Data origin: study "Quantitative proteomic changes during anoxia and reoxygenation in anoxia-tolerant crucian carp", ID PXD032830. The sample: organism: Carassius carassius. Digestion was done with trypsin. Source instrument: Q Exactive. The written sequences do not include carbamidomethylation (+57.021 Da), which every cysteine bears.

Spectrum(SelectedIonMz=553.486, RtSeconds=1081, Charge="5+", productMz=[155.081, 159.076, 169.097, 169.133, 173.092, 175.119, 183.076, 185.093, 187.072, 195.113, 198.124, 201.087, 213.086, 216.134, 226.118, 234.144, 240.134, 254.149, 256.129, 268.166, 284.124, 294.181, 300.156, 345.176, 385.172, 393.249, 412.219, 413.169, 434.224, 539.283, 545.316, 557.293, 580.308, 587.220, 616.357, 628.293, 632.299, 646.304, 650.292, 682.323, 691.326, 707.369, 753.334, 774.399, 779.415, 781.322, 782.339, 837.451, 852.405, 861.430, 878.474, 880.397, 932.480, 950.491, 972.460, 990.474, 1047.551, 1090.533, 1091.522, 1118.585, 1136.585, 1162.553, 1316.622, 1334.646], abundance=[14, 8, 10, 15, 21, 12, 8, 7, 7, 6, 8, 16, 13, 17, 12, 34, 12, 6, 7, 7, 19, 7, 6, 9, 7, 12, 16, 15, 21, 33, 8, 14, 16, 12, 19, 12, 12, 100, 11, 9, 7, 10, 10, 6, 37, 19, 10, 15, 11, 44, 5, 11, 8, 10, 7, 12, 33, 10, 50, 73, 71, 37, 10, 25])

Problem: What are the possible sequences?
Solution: EAVKEPAKDPAPPVATATESKPDAESK
Chance of being right: 0.99

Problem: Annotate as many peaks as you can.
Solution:
- y_6, 646.304
- b_11-H2O, 1118.585
- b_11, 1136.585
- y_10, 1091.522
- y_8, 861.430
- y_11, 1162.553
- y_2, 234.144
- b_10-H2O, 1047.551
- b_5-H2O, 539.283
- y_13, 1334.646
- y_4, 434.224
- a_2, 173.092
- int DPA, 284.124
- y_2-H2O, 216.134
- b_2, 201.087
- int PAKD, 412.219
- int PAKDPA, 580.308
- int PDAE, 413.169
- b_5, 557.293
- int DP, 213.086
- y_6-H2O, 628.293
- y_9, 990.474
- int PA, 169.097
- b_9-H2O, 950.491
- b_7-H2O, 707.369
- y_13-H2O, 1316.622
- y_3-H2O, 345.176
- int DA-CO, 159.076
- b_2-H2O, 183.076
- int DA, 187.072
- int DP-CO, 185.093
- int PPV, 294.181
- int PVA, 268.166
- y_9-H2O, 972.460
- b_3, 300.156
- int PP, 195.113
- y_7, 774.399
- b_18-H2O^2, 878.474

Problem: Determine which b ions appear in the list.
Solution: b2, b3, b5 and b11.